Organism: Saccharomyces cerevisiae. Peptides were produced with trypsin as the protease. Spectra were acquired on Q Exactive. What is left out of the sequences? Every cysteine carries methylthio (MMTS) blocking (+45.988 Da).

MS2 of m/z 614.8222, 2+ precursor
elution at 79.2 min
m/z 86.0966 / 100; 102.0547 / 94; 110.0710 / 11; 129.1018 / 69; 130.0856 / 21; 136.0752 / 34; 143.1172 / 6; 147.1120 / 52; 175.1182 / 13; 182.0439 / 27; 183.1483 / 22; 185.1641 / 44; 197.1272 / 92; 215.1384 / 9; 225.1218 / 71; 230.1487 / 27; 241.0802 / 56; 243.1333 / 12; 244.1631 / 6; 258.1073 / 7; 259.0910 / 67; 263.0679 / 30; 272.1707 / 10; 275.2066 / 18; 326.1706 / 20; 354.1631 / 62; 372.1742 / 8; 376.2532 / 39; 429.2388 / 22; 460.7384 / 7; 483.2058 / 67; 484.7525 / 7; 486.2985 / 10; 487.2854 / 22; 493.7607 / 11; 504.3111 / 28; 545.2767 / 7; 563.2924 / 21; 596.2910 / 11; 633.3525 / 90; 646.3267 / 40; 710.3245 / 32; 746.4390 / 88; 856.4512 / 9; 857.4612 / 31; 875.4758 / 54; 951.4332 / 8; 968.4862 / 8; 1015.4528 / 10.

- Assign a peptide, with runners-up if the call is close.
  [-17.0265]-QLEELEQTKK
Match probability: 99%

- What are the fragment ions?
  imm L/I = 86.0966, imm E = 102.0547, a2 = 197.1272, y5 = 633.3525, y6 = 746.4390, b2 = 225.1218, y1-H2O = 129.1018, int. EE = 259.0910, b4 = 483.2058, b3 = 354.1631, int. EE-H2O = 241.0802, y7 = 875.4758, y1 = 147.1120, y3 = 376.2532, y7-H2O = 857.4612, y4 = 504.3111, int. TK = 230.1487, y7-H2O++ = 429.2388, y4-NH3 = 487.2854, y1-NH3 = 130.0856, a3 = 326.1706, y2 = 275.2066, int. LE = 243.1333, y8-H2O++ = 493.7607, b5 = 596.2910, y4-H2O = 486.2985, int. LE-CO = 215.1384, int. LEE = 372.1742, int. EQ = 258.1073

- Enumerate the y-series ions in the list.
  y1, y2, y3, y4, y5, y6 and y7.

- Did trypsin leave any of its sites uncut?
  Cleavage did not occur after K9; the total is 1.

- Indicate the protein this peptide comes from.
  Myosin-2 (MYO2, P19524), residues 1045 to 1054.

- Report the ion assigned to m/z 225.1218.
  The identity of the m/z 225.1218 peak is b2: the first 2 residues (QL), charge 1+.